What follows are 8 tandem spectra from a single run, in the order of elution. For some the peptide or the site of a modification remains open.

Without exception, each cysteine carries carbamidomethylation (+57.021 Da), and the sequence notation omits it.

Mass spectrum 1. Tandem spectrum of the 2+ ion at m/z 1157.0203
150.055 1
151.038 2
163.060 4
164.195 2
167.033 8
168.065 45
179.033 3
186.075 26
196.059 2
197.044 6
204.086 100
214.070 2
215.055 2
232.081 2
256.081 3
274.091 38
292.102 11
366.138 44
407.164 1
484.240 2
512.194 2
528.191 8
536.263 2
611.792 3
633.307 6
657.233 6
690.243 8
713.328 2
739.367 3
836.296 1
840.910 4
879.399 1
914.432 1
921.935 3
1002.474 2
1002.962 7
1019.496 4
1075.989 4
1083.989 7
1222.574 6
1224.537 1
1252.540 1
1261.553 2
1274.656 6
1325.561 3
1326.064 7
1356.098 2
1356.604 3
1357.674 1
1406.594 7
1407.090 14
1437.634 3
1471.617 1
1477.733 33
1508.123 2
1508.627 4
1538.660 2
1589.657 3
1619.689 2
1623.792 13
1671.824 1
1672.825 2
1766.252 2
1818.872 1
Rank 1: unknown
Neutral mass: 2312.026 Da

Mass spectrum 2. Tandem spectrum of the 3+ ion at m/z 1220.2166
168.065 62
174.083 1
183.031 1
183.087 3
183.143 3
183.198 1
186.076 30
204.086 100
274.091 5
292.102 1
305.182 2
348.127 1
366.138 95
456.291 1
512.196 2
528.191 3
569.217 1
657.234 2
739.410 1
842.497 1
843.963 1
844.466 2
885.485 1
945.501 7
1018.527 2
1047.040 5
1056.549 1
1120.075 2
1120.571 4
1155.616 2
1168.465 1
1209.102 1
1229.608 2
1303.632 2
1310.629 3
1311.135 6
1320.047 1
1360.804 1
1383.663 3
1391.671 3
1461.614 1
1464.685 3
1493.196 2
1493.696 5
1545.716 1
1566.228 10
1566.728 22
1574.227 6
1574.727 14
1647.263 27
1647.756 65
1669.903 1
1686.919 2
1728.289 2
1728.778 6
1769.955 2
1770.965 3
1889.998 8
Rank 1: VTVRPGESVMVNISAK carrying about 1972 Da of N-glycan of unsettled composition
Assignment confidence: 90%
Could also be: -
Neutral mass: 3657.628 Da
Fragment annotation: 168.065 [ox HexNAc-2H2O], 186.076 [ox HexNAc-H2O], 204.086 [ox HexNAc], 305.182 [y3], 366.138 [ox HexHexNAc], 456.291 [b4], 512.196 [ox HexHexNAcFuc], 528.191 [ox Hex2HexNAc], 739.410 [b7], 843.963 [Y0++], 844.466 [y8-NH3], 945.501 [Y1++], 1018.527 [Y1+Fuc++], 1047.040 [Y2++], 1056.549 [b10], 1120.075 [Y2+Fuc++], 1120.571 [Y2+Fuc++ isotope], 1155.616 [b11], 1209.102 [Y4++], 1686.919 [Y0], 1889.998 [Y1]

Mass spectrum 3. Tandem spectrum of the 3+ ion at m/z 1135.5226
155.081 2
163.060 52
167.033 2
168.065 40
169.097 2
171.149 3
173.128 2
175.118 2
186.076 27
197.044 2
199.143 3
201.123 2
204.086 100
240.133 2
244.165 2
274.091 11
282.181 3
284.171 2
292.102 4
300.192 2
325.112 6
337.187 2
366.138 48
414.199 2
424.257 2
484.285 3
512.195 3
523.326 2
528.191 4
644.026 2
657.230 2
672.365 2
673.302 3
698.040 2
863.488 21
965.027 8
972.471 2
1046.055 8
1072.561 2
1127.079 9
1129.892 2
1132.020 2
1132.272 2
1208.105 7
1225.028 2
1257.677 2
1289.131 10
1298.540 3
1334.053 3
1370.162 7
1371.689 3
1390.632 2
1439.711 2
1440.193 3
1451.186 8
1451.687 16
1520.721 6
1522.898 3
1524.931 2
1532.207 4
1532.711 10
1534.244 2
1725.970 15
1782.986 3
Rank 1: VVTVAALGTNISIHK plus an N-glycan near 1882 Da; its composition is open
Assignment confidence: 90%
Could also be: -
Neutral mass: 3403.546 Da
Fragment annotation: 168.065 [ox HexNAc-2H2O], 171.149 [a2], 173.128 [int. VT-CO], 186.076 [ox HexNAc-H2O], 199.143 [b2], 201.123 [int. VT], 204.086 [ox HexNAc], 274.091 [ox NeuAc-H2O], 282.181 [b3-H2O], 284.171 [y2], 292.102 [ox NeuAc], 300.192 [b3], 366.138 [ox HexHexNAc], 484.285 [y4], 512.195 [ox HexHexNAcFuc], 523.326 [b6-H2O], 528.191 [ox Hex2HexNAc], 657.230 [ox HexHexNAcNeuAc], 863.488 [Y1++], 965.027 [Y2++], 1046.055 [Y3++], 1127.079 [Y4++], 1208.105 [Y5++], 1522.898 [Y0], 1725.970 [Y1]

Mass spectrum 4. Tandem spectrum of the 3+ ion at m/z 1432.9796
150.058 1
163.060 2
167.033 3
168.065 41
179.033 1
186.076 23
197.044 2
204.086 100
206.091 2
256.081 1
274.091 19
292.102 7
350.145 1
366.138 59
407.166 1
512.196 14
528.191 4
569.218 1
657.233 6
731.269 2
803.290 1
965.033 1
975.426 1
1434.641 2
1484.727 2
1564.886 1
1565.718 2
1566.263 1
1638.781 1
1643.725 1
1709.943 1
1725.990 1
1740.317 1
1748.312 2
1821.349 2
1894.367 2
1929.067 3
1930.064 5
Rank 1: no reliable match
Neutral mass: 4295.917 Da

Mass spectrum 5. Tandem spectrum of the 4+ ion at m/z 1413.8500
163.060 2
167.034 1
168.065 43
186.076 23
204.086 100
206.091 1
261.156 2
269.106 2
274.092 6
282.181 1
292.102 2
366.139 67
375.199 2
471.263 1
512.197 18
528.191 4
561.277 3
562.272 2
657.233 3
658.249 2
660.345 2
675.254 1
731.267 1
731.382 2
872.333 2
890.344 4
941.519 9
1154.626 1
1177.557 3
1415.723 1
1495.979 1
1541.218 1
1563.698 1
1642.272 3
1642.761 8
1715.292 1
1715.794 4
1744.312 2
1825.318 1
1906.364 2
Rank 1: MHYDQSQPPYYNVTAMNVPIAVWNGGK plus an N-glycan near 2571 Da; its composition is open, taking the precursor as the M+1 isotope peak
Assignment confidence: 90%
Could also be: -
Neutral mass: 5651.371 Da
Fragment annotation: 168.065 [ox HexNAc-2H2O], 186.076 [ox HexNAc-H2O], 204.086 [ox HexNAc], 261.156 [y3], 269.106 [b2], 274.092 [ox NeuAc-H2O], 282.181 [int. PIA], 292.102 [ox NeuAc], 366.139 [ox HexHexNAc], 375.199 [y4], 471.263 [y9++], 512.197 [ox HexHexNAcFuc], 528.191 [ox Hex2HexNAc], 561.277 [y5], 657.233 [ox HexHexNAcNeuAc], 660.345 [y6], 675.254 [b5], 731.382 [y7], 872.333 [b7-H2O], 890.344 [b7], 941.519 [y9], 1154.626 [y11], 1642.272 [Y1++], 1642.761 [Y1++ isotope], 1715.292 [Y1+Fuc++], 1715.794 [Y1+Fuc++ isotope]

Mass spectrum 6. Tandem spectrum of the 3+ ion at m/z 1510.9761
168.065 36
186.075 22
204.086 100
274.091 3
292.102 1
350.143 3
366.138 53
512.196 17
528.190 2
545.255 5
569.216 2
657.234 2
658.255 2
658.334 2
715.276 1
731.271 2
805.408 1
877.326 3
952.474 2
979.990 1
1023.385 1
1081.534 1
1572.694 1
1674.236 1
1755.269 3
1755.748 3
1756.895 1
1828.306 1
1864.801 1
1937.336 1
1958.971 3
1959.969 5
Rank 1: unassigned
Neutral mass: 4529.906 Da

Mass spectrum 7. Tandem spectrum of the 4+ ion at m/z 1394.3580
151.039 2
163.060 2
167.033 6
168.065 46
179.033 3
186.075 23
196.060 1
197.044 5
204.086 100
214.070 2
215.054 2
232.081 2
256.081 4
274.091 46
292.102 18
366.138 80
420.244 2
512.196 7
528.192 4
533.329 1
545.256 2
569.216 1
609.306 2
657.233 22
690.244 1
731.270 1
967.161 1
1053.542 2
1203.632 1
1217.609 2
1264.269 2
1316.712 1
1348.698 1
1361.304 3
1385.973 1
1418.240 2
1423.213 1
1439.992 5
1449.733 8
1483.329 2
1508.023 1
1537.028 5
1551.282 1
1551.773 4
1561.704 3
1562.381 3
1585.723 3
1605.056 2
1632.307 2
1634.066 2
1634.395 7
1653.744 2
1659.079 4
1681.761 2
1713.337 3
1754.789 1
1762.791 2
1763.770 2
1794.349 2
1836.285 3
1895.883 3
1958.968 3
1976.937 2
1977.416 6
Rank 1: no reliable match
Neutral mass: 5573.403 Da

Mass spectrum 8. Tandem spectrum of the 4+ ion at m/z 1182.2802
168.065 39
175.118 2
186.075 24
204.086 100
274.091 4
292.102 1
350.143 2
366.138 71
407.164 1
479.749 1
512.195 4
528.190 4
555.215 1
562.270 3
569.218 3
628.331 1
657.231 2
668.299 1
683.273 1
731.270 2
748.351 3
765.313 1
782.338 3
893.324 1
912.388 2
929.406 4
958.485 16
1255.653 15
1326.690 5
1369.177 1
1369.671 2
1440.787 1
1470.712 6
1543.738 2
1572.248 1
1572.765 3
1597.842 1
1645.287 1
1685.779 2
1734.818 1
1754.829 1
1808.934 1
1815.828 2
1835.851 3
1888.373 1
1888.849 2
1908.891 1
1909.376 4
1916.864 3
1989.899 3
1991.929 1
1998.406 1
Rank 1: NPNNDQVFPNGTLAPSIPIWGGSWR, glycosylated (about 1988 Da of glycan, composition uncertain), taking the precursor as the M+1 isotope peak
Assignment confidence: 90%
Could also be: -
Neutral mass: 4725.092 Da
Fragment annotation: 168.065 [ox HexNAc-2H2O], 175.118 [y1], 186.075 [ox HexNAc-H2O], 204.086 [ox HexNAc], 366.138 [ox HexHexNAc], 479.749 [y8++], 528.190 [ox Hex2HexNAc], 555.215 [b5], 562.270 [y5], 628.331 [y11++], 668.299 [int. PNNDQV], 683.273 [b6], 748.351 [y6], 765.313 [b7-NH3], 782.338 [b7], 912.388 [b8-NH3], 929.406 [b8], 958.485 [y8], 1255.653 [y11], 1326.690 [y12], 1369.177 [Y0++], 1369.671 [Y0++ isotope], 1470.712 [Y1++], 1572.248 [Y2++], 1597.842 [y15], 1808.934 [y17]

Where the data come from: The proteins had been digested by trypsin. Fragmentation method: HCD.